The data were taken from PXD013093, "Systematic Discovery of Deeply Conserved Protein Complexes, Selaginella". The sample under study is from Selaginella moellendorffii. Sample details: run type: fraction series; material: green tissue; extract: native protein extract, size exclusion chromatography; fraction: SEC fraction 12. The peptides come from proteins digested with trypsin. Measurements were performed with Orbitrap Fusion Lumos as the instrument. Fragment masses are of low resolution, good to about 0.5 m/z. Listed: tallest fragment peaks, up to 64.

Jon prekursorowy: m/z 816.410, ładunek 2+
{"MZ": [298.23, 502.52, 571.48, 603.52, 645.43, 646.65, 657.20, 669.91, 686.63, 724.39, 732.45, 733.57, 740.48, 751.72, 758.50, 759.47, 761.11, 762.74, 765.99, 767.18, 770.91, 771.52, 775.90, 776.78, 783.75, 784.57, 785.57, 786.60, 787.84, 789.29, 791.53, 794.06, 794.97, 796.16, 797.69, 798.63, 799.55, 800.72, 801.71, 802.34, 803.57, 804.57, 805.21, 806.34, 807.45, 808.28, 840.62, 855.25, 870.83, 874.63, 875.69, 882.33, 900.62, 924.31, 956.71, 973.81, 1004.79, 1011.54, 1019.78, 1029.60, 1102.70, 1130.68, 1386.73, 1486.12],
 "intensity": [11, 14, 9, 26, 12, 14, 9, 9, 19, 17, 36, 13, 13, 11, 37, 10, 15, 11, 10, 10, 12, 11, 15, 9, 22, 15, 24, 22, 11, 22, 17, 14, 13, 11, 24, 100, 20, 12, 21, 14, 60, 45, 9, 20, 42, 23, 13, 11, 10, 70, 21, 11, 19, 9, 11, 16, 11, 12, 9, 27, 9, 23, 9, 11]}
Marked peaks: y6 at 502.52, y7 +T at 603.52, y8 +E at 732.45, y9 +A at 803.57, y10 +A at 874.63, y11 +V at 973.81, y12 +E at 1102.70, b7 at 758.50, b9 +AA at 900.62, b10 +E at 1029.60, b11 +T at 1130.68, b15 at 1386.73, y9-H2O at 785.57, b7-H2O at 740.48, b10-H2O at 1011.54, prec-H2O 2+ at 807.45, y8 iso1 at 733.57, b7 iso1 at 759.47, y10 iso1 at 875.69
Peptide matches: {"ALTDEEVAAETGAGAVK": "99%"}
Modified residues: none
Calculated mass: 1630.8050 Da
Matched intensity: 40%
Bonds covered: 8 of 16
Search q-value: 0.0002
Stretches of unproven order: A1-E5, G12-A15, V16-K17